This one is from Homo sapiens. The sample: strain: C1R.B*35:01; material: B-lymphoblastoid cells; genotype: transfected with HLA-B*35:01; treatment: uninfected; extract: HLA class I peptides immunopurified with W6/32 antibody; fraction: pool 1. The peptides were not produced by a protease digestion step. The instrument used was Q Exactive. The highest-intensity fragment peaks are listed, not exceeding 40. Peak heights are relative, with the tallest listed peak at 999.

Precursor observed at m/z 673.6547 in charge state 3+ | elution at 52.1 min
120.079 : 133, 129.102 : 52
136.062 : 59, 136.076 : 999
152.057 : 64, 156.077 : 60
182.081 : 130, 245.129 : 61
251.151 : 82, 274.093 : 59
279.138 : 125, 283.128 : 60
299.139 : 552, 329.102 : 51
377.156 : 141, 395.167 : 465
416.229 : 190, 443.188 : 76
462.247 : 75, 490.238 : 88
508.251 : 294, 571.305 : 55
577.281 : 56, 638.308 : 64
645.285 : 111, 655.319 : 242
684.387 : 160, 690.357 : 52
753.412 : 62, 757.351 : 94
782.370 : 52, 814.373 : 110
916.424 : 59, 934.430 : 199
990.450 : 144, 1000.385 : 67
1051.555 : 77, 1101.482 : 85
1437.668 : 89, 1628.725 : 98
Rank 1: HPQDVIEDLSQNSITGEH [90%]
Modified residues: none
Molecular formula: C84H131N25O33
Precursor error: +4.0 ppm
Matched intensity: 10%
Cleavages seen: 6 of 17
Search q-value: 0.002
Protein: Solute carrier family 12 member 6 (SLC12A6, Q9UHW9)
Position in protein: 84-101
Taxon: Homo sapiens
Interpreted peaks: 934.430 = b8, 757.351 = y7, 443.188 = y4, 156.077 = y1, 916.424 = b8-18, 577.281 = b5, 690.357 = b6